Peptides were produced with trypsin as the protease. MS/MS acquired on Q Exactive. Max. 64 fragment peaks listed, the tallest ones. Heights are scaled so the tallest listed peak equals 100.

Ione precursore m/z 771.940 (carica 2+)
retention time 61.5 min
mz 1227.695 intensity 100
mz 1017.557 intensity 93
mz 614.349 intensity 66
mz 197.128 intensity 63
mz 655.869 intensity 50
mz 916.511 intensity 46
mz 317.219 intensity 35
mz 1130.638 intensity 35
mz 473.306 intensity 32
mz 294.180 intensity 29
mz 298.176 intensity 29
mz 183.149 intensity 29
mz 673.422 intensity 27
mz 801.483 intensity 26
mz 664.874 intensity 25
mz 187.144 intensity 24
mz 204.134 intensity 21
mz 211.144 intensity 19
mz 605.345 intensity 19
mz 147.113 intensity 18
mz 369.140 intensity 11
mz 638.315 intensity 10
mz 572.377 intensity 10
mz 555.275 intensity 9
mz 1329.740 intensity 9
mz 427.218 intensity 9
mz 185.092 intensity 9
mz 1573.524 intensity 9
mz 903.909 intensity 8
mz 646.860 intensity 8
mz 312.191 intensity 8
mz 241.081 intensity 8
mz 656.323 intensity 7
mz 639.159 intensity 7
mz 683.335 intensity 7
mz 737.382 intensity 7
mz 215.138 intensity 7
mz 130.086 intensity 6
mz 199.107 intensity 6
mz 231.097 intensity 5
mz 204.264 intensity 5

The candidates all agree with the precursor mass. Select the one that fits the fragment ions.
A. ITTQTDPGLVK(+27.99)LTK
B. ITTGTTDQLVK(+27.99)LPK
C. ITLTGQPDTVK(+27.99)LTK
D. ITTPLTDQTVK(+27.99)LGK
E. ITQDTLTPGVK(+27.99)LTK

D = ITTPLTDQTVK(+27.99)LGK. For the b and y ions, the match counts are 5 for A, 5 for B, 4 for C, 14 for D and 4 for E.

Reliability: strong
Assigned peaks:
  1227.695 y11
  1017.557 y9
  614.349 y11++
  197.128 b2-H2O
  655.869 y12-H2O++
  916.511 y8
  317.219 y3
  1130.638 y10
  473.306 y4
  294.180 int TPL-H2O
  298.176 b3-H2O
  183.149 int PL-CO
  673.422 y6
  801.483 y7
  664.874 y12++
  187.144 a2
  204.134 y2
  211.144 int PL
  605.345 y11-H2O++
  147.113 y1
  572.377 y5
  555.275 int PLTDQ
  427.218 int PLTD
  312.191 int TPL
  656.323 int PLTDQT
  215.138 b2
  130.086 y1-NH3
  199.107 int TP